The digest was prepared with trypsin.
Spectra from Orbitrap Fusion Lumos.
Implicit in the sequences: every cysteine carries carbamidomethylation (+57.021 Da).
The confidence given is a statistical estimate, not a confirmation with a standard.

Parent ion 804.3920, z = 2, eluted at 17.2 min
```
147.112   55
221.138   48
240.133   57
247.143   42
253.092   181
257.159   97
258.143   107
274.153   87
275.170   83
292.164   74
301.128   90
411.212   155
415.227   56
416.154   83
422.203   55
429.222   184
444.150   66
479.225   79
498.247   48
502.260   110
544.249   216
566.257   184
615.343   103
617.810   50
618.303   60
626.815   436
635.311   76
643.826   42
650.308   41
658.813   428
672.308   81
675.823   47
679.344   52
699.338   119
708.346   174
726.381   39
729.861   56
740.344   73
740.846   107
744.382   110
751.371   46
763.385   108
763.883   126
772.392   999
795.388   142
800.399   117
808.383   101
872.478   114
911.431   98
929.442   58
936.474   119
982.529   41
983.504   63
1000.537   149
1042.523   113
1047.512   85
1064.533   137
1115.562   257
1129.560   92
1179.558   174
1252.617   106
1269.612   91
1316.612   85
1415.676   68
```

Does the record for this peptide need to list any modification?
Yes. Modification(s): oxidation on M11.

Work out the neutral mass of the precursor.
In daltons, 1606.769, from (m/z − 1.00728) × 2.

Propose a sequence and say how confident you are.
KYHDQKELSGM[+15.9949]QK [99%]

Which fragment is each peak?
  147.112 y_1
  253.092 internal HD
  257.159 y_2-18
  258.143 y_2-17
  274.153 b_2-18
  275.170 y_2
  292.164 b_2
  301.128 internal YH
  411.212 b_3-18
  415.227 y_4-64
  416.154 internal YHD
  422.203 y_3
  429.222 b_3
  479.225 y_4
  502.260 y_5-64
  544.249 b_4
  566.257 y_5
  615.343 y_6-64
  626.815 y_11-64^2+
  658.813 y_11^2+
  672.308 b_5
  679.344 y_6
  708.346 y_12-64^2+
  740.344 y_12^2+
  740.846 y_12^2+ 13C
  744.382 y_7-64
  772.392 p-64^2+
  795.388 p-18^2+
  800.399 b_6
  808.383 y_7
  872.478 y_8-64
  911.431 b_7-18
  929.442 b_7
  936.474 y_8
  1000.537 y_9-64
  1042.523 b_8
  1047.512 y_9-17
  1064.533 y_9
  1115.562 y_10-64
  1129.560 b_9
  1179.558 y_10
  1252.617 y_11-64
  1269.612 b_11-64
  1316.612 y_11
  1415.676 y_12-64

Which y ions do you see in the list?
y1, y2, y3, y4, y5, y6, y7, y8, y9, y10, y11 and y12.

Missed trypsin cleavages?
Count: 2. Location: after K1 and K6.